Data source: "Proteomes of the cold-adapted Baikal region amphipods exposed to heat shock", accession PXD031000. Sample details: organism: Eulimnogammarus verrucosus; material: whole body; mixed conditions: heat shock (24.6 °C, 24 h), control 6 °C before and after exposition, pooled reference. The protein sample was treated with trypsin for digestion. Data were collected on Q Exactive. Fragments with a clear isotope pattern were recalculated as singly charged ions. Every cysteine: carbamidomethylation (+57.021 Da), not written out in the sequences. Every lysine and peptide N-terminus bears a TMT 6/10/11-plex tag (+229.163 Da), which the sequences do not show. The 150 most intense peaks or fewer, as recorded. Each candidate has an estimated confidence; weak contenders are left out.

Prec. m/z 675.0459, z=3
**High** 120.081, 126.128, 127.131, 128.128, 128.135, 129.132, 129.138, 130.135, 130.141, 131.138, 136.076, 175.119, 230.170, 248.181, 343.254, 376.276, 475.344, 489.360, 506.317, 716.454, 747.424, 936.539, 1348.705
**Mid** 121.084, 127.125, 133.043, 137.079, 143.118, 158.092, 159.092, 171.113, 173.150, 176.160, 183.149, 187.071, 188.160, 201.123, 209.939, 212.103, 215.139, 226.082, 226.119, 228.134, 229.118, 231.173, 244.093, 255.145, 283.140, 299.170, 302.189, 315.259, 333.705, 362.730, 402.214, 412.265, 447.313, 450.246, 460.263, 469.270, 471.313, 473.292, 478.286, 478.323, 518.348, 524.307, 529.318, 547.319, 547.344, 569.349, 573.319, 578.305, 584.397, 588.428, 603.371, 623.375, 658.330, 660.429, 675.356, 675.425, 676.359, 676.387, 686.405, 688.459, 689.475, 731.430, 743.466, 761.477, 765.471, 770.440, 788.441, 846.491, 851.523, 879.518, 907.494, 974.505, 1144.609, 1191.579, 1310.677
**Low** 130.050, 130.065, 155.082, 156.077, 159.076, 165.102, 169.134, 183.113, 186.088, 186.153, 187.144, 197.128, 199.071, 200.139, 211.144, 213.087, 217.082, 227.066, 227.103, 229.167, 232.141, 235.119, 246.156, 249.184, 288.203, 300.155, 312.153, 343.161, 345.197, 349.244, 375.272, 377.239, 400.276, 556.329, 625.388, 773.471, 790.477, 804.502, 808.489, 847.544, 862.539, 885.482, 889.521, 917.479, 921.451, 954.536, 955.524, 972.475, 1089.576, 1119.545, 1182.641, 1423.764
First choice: LYPLYGLGELPQGFAR
Confidence: firm
Mods: only the fixed ones; Chemical formula: C94[13C]4H148N21[15N]O24; Monoisotopic mass: 2022.1141 Da; Precursor error: +0.9 ppm; Measured neutral mass: 2022.116 Da; Termini: one end was not made by the enzyme
Fragment annotation:
120.081: imm. F
121.084: imm. F 13C
126.128: tag reporter
127.125: tag reporter
127.131: tag reporter
128.128: tag reporter
128.135: tag reporter
129.132: tag reporter
129.138: tag reporter
130.135: tag reporter
130.141: tag reporter
131.138: tag reporter
136.076: imm. Y
137.079: imm. Y 13C
158.092: y(1)-NH3+
175.119: y(1)+
228.134: int(GLG)
230.170: cleaved tag
231.173: cleaved tag 13C
246.156: y(2)+
283.140: int(PQG)
300.155: int(LGE)
315.259: a(1)+
343.254: b(1)+
450.246: y(4)+
478.323: a(2)+
506.317: b(2)+
578.305: y(5)+
603.371: b(3)+
658.330: y(6)-NH3+
688.459: a(4)+
716.454: b(4)+
788.441: y(7)+
851.523: a(5)+
879.518: b(5)+
917.479: y(8)+
936.539: b(6)+
974.505: y(9)+
1144.609: y(11)+